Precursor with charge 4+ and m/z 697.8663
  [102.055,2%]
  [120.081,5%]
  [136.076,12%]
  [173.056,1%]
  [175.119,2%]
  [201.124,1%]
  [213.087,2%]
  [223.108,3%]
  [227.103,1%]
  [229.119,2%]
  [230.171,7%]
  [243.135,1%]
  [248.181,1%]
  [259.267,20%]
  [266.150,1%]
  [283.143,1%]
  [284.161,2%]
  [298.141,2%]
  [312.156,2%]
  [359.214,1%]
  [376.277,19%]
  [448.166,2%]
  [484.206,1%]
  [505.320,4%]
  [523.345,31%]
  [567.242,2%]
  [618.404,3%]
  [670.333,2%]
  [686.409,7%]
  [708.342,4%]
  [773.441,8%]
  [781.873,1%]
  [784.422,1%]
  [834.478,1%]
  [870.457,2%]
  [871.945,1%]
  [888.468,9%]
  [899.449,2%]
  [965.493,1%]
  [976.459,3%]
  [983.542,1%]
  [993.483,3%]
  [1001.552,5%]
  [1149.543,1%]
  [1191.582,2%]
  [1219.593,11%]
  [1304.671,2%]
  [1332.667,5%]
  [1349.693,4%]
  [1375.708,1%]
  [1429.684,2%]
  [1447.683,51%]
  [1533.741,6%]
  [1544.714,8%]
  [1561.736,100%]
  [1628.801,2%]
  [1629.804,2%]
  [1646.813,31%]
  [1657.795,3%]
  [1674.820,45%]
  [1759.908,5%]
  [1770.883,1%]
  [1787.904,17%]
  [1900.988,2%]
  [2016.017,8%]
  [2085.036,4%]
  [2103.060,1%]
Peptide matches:
1) (tmt)-EAYDREPELDNLLLDSYFK(tmt), near certain, 99%
Mods: a TMT 6/10/11-plex tag on the N-terminus and a TMT 6/10/11-plex tag on K19 | Formula: C121[13C]8H196N26[15N]2O40 | Monoisotopic mass: 2787.4373 Da | Precursor error: -0.4 ppm | Matched intensity: 78% | Bonds covered: 13 of 18 | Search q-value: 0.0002 | Protein: 6-phosphogluconate dehydrogenase, NADP(+)-dependent, decarboxylating (gndA, P80859) | Residues: 377-395 | Precursor neutral mass: 2787.436 Da | Residues the ladder does not order: A2-D4, R5-E6, P7-L9
Identified fragments: 102.055 imm. E | 120.081 imm. F | 136.076 imm. Y | 201.124 internal LD-CO | 227.103 internal EP | 229.119 internal LD | 230.171 whole tag | 243.135 internal EL | 359.214 b1+ | 376.277 y1+ | 523.345 y2+ | 686.409 y3+ | 708.342 b4+ | 773.441 y4+ | 870.457 y5-H2O+ | 888.468 y5+ | 965.493 a6+ | 976.459 b6-NH3+ | 983.542 y6-H2O+ | 993.483 b6+ | 1001.552 y6+ | 1304.671 a9+ | 1332.667 b9+ | 1429.684 b10-H2O+ | 1447.683 b10+ | 1533.741 a11+ | 1544.714 b11-NH3+ | 1561.736 b11+ | 1657.795 b12-NH3+ | 1674.820 b12+ | 1759.908 a13+ | 1770.883 b13-NH3+ | 1787.904 b13+ | 1900.988 b14+ | 2016.017 b15+ | 2085.036 b16-H2O+ | 2103.060 b16+

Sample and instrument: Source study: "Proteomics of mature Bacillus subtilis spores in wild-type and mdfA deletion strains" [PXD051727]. The analysed material came from Bacillus subtilis PY79. Digestion enzyme: trypsin. The instrument used was Orbitrap Fusion.